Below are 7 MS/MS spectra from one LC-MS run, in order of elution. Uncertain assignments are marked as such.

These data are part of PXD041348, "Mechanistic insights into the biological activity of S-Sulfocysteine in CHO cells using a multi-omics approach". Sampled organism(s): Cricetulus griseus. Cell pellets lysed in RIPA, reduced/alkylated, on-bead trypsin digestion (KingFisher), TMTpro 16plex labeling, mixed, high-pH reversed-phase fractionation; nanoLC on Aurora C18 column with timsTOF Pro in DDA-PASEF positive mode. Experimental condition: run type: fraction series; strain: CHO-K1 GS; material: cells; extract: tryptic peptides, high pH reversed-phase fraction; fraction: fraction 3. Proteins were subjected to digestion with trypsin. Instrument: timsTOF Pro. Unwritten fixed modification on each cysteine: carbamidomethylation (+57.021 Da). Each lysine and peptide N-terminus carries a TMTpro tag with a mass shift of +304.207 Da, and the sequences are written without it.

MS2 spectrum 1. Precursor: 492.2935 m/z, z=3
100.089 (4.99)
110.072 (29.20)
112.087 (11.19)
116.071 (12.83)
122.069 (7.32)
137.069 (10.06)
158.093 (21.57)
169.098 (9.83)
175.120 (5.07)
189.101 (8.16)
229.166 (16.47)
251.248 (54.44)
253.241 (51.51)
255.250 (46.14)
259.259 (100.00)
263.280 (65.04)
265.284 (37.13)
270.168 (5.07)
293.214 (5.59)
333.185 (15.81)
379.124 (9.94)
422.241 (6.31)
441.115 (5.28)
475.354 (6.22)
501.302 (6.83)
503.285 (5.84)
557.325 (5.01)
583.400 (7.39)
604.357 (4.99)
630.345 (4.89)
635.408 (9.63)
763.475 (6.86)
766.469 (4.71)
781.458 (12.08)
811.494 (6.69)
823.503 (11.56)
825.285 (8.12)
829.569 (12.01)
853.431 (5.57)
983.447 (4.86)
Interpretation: no confident match

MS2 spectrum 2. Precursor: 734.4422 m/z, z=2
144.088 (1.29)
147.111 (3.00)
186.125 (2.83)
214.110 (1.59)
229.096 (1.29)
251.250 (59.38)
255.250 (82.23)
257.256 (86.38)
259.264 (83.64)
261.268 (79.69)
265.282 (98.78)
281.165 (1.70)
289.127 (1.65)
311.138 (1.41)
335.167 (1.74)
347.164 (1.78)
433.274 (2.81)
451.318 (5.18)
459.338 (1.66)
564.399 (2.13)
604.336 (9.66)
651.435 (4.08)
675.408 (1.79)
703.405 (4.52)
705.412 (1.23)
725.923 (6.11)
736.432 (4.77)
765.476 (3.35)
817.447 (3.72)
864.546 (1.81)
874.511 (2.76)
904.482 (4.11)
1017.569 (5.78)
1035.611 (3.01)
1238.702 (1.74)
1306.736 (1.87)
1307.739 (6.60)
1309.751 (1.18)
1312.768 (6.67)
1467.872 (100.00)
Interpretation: QQQQSLK
P(correct): 30%
Could also be: n/a
Assignments:
144.088 (1.29) n/a
147.111 (3.00) n/a
186.125 (2.83) n/a
214.110 (1.59) n/a
229.096 (1.29) n/a
251.250 (59.38) n/a
255.250 (82.23) n/a
257.256 (86.38) n/a
259.264 (83.64) n/a
261.268 (79.69) n/a
265.282 (98.78) n/a
281.165 (1.70) n/a
289.127 (1.65) n/a
311.138 (1.41) n/a
335.167 (1.74) n/a
347.164 (1.78) n/a
433.274 (2.81) b1
451.318 (5.18) y1
459.338 (1.66) n/a
564.399 (2.13) y2
604.336 (9.66) n/a
651.435 (4.08) y3
675.408 (1.79) n/a
703.405 (4.52) n/a
705.412 (1.23) n/a
725.923 (6.11) parent-17^2
736.432 (4.77) n/a
765.476 (3.35) n/a
817.447 (3.72) b4
864.546 (1.81) n/a
874.511 (2.76) n/a
904.482 (4.11) b5
1017.569 (5.78) b6
1035.611 (3.01) y6
1238.702 (1.74) n/a
1306.736 (1.87) n/a
1307.739 (6.60) n/a
1309.751 (1.18) n/a
1312.768 (6.67) n/a
1467.872 (100.00) parent

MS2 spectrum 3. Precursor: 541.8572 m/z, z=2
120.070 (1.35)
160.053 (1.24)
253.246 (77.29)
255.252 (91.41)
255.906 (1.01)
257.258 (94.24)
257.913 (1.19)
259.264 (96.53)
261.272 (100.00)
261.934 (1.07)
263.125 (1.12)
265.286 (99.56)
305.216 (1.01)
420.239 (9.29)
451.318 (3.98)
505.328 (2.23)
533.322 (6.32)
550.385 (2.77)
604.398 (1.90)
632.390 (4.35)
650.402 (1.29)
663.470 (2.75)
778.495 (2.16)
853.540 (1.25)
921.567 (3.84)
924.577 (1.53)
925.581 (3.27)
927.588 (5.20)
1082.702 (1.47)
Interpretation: unknown

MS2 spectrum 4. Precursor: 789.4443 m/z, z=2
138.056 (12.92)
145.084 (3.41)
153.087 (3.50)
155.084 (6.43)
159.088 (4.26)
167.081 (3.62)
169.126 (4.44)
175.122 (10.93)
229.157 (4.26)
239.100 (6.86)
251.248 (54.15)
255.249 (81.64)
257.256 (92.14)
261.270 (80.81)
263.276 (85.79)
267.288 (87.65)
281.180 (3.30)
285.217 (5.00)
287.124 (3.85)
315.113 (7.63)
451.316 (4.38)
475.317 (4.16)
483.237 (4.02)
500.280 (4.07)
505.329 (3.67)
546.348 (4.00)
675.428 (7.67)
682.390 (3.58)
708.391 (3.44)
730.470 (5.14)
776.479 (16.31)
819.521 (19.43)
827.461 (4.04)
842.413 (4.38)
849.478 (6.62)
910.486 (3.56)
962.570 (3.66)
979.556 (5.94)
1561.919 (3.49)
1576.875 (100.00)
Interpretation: SLYLCDAK
P(correct): 25%
Could also be: M(+15.99)WLAAAAPSLAR - 5%
Assignments (first sequence):
138.056 (12.92) n/a
145.084 (3.41) n/a
153.087 (3.50) n/a
155.084 (6.43) n/a
159.088 (4.26) n/a
167.081 (3.62) n/a
169.126 (4.44) n/a
175.122 (10.93) n/a
229.157 (4.26) n/a
239.100 (6.86) n/a
251.248 (54.15) n/a
255.249 (81.64) n/a
257.256 (92.14) n/a
261.270 (80.81) n/a
263.276 (85.79) n/a
267.288 (87.65) n/a
281.180 (3.30) n/a
285.217 (5.00) n/a
287.124 (3.85) n/a
315.113 (7.63) n/a
451.316 (4.38) y1
475.317 (4.16) n/a
483.237 (4.02) n/a
500.280 (4.07) n/a
505.329 (3.67) b2
546.348 (4.00) n/a
675.428 (7.67) n/a
682.390 (3.58) n/a
708.391 (3.44) n/a
730.470 (5.14) n/a
776.479 (16.31) n/a
819.521 (19.43) n/a
827.461 (4.04) n/a
842.413 (4.38) n/a
849.478 (6.62) n/a
910.486 (3.56) y5
962.570 (3.66) n/a
979.556 (5.94) n/a
1561.919 (3.49) n/a
1576.875 (100.00) n/a
Apparently also in the isolation window: GCITIIGGGDTATCCAK, charge 3, m/z 788.40; its peaks: y3 682.390, y4 842.413, b5 849.478, b6 962.570

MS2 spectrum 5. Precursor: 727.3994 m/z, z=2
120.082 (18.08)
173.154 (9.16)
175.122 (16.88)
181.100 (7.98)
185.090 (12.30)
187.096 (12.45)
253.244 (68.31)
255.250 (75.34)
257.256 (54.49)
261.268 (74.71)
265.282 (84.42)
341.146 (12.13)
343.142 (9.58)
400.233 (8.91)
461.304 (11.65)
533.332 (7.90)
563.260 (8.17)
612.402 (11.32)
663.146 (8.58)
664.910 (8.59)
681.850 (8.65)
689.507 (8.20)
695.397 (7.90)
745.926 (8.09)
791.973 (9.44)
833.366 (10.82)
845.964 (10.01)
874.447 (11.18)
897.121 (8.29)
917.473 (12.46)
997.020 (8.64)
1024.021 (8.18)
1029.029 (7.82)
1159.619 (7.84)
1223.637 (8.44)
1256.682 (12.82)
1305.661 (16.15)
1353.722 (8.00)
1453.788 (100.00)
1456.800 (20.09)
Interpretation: unknown

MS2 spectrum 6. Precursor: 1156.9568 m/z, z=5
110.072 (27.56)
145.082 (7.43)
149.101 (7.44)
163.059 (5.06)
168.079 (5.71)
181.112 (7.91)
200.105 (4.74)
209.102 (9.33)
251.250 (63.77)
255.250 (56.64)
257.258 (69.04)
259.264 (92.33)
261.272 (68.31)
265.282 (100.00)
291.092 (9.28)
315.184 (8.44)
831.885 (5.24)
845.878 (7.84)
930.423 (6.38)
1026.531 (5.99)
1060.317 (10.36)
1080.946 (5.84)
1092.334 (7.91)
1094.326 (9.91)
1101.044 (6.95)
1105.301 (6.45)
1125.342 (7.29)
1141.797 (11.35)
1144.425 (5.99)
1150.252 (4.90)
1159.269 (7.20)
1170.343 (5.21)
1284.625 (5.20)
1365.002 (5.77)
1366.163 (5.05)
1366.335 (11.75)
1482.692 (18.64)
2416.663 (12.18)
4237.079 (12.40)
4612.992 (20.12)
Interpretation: unassigned

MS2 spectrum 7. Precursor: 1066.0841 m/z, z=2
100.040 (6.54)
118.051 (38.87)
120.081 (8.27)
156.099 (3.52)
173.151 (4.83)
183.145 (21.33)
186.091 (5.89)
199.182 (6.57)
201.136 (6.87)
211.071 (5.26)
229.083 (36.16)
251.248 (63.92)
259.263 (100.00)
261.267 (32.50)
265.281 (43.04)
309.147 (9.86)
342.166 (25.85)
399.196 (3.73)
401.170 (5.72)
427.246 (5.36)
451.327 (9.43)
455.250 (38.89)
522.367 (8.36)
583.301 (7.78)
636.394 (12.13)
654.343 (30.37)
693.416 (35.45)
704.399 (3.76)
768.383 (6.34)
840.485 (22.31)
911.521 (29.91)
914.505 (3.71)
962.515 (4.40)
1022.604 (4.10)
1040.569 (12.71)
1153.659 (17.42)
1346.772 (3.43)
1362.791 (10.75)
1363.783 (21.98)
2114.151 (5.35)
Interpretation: unidentified